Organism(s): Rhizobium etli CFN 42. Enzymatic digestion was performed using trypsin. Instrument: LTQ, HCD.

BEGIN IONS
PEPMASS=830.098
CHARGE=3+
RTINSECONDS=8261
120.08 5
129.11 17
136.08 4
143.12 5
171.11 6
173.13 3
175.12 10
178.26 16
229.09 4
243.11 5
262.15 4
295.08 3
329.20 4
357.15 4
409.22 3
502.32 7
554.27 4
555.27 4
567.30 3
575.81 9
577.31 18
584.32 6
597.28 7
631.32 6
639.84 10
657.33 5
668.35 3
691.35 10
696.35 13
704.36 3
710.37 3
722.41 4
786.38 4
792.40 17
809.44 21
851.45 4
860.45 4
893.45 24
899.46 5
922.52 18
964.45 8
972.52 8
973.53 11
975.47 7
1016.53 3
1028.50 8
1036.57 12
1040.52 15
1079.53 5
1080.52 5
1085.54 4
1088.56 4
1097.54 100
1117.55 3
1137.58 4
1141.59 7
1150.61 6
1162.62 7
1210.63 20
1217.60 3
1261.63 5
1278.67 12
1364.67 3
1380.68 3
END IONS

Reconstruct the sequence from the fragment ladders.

Precursor record: m/z 830.098 | charge 3+ | neutral mass 2487.272 Da.

Starting from water plus a proton (19.018), the y series reads from the C-terminus:
y1 175.12: +156.10 = R
y2 262.15: +87.03 = S
y3 409.22: +147.07 = F
y5 577.31: +168.09 = tentatively A + P, order unknown
y6 691.35: +114.04 = N
y7 792.40: +101.05 = T
y8 893.45: +101.05 = T
y9 1040.52: +147.07 = F
y10 1097.54: +57.02 = G
y11 1210.63: +113.09 = L/I
MH+ exceeds the last y ion by 1277.65, corresponding to a stretch of undetermined residues

The b series is read from the N-terminus and starts from a proton (1.007):
b2 171.11: +170.10 = tentatively A + V, or G + L/I, order unknown
b? 597.28: +426.17 = a stretch of undetermined residues
b? 696.35: +99.07 = V
b? 809.44: +113.09 = L/I
b? 922.52: +113.08 = L/I
b? 1036.57: +114.05 = N
b? 1150.61: +114.04 = N
b? 1278.67: +128.06 = Q

From these steps alone: {170.10}{426.17}VLLNNQLGFTTN{168.09}FSR. L = Leu or Ile.

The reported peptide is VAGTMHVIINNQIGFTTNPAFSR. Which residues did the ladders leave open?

The gap of 170.10 is VA, calculated 170.106.
The gap of 426.17 is GTMH, calculated 426.169.
The gap of 168.09 is PA, calculated 168.090.
Its calculated mass is 2487.269 Da, and the precursor gives 2487.272.

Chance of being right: 99%
Peak annotations: 175.12 y1, 262.15 y2, 409.22 y3, 577.31 y5, 691.35 y6, 792.40 y7, 893.45 y8, 1040.52 y9, 1097.54 y10, 1210.63 y11, 171.11 b2, 597.28 b6, 696.35 b7, 809.44 b8, 922.52 b9, 1036.57 b10, 1150.61 b11, 575.81 b11 2+, 1278.67 b12, 639.84 b12 2+, 1079.53 y10-H2O, 1080.52 y10-NH3, 567.30 b11-NH3 2+, 1261.63 b12-NH3, 631.32 b12-NH3 2+, 143.12 a2, 668.35 a7, 229.09 int. NN, 243.11 int. NQ, 357.15 int. NNQ, 120.08 Imm-F